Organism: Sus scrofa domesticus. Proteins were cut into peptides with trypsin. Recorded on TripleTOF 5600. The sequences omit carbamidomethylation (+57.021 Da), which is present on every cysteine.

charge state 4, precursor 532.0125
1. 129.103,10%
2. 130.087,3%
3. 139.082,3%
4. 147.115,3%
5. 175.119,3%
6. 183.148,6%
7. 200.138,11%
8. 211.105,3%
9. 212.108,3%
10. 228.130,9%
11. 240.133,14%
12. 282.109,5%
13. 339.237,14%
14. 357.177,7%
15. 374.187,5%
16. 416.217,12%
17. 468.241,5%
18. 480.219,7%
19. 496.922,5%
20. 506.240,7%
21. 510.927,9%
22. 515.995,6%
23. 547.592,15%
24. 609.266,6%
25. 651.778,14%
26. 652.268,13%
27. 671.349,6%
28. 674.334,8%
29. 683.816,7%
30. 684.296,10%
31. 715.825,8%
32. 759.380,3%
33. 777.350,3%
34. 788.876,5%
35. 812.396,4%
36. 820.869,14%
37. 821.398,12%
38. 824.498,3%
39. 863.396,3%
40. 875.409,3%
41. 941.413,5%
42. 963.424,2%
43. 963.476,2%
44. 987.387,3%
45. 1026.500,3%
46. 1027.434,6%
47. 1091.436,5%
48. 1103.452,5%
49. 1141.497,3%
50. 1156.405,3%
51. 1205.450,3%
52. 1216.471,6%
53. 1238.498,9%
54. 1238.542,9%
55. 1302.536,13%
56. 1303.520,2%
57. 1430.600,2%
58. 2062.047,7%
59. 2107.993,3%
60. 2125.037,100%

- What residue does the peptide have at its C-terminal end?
  The residue is lysine (K).

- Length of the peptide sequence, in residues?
  Its length is 18 residues.

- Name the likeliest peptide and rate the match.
  NLEKPIKPNSEEHEM(ox)GEK
Confidence in the match: confident

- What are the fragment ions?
  2125.037 = precursor, 547.592 = y14³⁺, 651.778 = y11²⁺, 820.869 = y14²⁺, 1302.536 = y11, 416.217 = y4-CH4SO, 200.138 = a2, 129.103 = y1-H2O, 228.130 = b2, 715.825 = y12²⁺, 480.219 = y4, 683.816 = y12-CH4SO²⁺, 357.177 = b3, 609.266 = y5, 1027.434 = y9-CH4SO, 468.241 = b4-NH3, 1091.436 = y9, 130.087 = y1-NH3, 147.115 = y1, 211.105 = b2-NH3, 987.387 = y8-NH3, 1205.450 = y10, 1430.600 = y12

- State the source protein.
  Maestro heat like repeat family member 2B (MROH2B, A0A8D1GKI3), residues 409 to 426 (other genes whose proteins hold it: 1).